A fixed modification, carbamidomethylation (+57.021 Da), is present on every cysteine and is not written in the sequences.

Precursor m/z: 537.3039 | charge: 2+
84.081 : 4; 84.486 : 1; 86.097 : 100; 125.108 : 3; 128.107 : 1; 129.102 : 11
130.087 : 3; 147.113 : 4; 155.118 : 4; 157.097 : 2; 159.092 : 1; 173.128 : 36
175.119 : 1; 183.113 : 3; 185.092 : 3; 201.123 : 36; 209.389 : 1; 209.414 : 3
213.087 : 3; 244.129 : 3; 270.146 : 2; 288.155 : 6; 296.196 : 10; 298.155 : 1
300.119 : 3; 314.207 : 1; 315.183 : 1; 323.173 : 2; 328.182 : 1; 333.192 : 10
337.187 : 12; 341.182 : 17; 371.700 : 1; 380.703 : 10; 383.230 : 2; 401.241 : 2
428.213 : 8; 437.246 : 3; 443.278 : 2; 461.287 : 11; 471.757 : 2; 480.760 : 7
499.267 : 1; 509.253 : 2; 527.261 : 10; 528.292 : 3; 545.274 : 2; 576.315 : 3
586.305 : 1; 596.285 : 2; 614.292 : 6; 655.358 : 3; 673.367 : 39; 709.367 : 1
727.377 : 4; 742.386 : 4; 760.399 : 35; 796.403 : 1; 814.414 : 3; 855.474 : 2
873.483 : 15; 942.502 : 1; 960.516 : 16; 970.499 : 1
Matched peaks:
147.113  y1 +K
333.192  y2 +W
461.287  y3 +K
576.315  y4 +D
673.367  y5 +P
337.187  y5^2
760.399  y6 +S
380.703  y6^2
873.483  y7 +L
437.246  y7^2
960.516  y8 +S
480.760  y8^2
201.123  b2 +LS
314.207  b3 +L
401.241  b4 +S
129.102  y1-18
130.087  y1-17
315.183  y2-18
443.278  y3-18
655.358  y5-18
328.182  y5-18^2
742.386  y6-18
371.700  y6-18^2
855.474  y7-18
942.502  y8-18
471.757  y8-18^2
183.113  b2-18
296.196  b3-18
383.230  b4-18
173.128  a2
157.097  int(SP-28)
185.092  int(SP)
213.087  int(PD)
244.129  int(DK)
270.146  int(SLS-18)
288.155  int(SLS)
300.119  int(SPD)
341.182  int(PDK)
428.213  int(SPDK)
527.261  int(PDKW)
84.081  immonium K-17
86.097  immonium L/I
159.092  immonium W
Likeliest peptide: LSLSPDKWK
ID confidence: secure
Other candidates: none close
Formula: C50H80N12O14 | Explained intensity: 90% | Bond coverage: 8 of 8 | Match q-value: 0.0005 | Order not shown by the fragments: none

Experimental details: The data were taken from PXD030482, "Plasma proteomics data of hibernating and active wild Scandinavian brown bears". The sample was taken from Ursus arctos arctos. EDTA plasma denatured with deoxycholate, reduced, alkylated, 50K MWCO filtration, permeate trypsin digested, StageTip desalted; nanoLC (C18, 60 min gradient) Q Exactive HF, data-dependent top-20 HCD, positive mode. Sample conditions: material: blood plasma (EDTA); extract: 50K MWCO filter permeate. For digestion, trypsin was used. Mass spectrometer Q Exactive HF, fragmentation HCD.